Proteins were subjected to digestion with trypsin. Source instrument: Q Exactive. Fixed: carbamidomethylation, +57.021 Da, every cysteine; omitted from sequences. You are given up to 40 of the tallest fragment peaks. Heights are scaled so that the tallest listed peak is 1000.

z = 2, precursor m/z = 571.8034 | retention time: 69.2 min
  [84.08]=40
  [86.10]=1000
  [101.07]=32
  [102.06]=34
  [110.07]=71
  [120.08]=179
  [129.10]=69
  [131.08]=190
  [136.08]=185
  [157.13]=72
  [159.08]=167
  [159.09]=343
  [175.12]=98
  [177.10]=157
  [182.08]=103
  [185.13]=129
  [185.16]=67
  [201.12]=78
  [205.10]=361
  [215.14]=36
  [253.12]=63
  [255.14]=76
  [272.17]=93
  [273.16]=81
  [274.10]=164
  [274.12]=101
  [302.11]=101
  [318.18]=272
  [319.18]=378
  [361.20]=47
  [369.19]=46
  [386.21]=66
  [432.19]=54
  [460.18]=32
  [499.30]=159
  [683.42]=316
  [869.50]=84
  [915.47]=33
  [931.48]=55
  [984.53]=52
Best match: SADWLAINPR 99%
PTMs: none
Monoisotopic mass: 1141.5880 Da
Mass error: +3.7 ppm
Explained intensity: 59%
Precursor neutral mass: 1141.592 Da
Order not fixed by the main ion series: S1-A2, L5-A6
Fragment assignments: 175.12 y1, 272.17 y2, 386.21 y3, 499.30 y4, 683.42 y6, 869.50 y7, 984.53 y8, 159.08 b2, 274.10 b3, 460.18 b4, 255.14 y2-NH3, 369.19 y3-NH3, 131.08 a2, 432.19 a4, 157.13 internal-LA-CO, 185.13 internal-LA, 274.12 internal-DW-CO, 302.11 internal-DW, 86.10 L/I immonium, 159.09 W immonium